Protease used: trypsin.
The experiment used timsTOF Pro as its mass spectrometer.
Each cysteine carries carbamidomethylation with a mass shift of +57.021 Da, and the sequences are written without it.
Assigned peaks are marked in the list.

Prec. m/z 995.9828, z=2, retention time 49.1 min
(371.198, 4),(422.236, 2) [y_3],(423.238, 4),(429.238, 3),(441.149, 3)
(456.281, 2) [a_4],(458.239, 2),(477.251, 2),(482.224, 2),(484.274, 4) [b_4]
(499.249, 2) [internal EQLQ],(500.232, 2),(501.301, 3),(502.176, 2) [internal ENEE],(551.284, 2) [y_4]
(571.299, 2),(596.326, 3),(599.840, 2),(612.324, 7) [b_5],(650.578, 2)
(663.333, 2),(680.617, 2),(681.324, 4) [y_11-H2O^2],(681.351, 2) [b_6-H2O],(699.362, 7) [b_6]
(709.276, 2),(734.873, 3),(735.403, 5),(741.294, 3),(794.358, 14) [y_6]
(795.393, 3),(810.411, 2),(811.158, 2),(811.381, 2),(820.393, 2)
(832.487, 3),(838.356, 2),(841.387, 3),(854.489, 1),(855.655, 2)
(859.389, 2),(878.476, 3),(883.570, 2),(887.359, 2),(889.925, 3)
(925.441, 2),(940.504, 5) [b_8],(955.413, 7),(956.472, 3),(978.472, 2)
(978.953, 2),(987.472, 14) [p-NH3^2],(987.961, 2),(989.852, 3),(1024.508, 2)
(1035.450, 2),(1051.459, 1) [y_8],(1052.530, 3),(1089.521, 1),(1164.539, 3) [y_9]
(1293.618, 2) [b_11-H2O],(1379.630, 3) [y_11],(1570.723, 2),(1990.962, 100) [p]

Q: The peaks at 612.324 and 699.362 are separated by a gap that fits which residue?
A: Spacing 87.038 -> serine (S), residue mass 87.032.

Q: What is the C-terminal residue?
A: Lysine, K.

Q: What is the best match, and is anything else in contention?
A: LEQLQSQLQENEEFQK
Confidence: 99%

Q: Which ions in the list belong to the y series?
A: y3, y4, y6, y8, y9 and y11.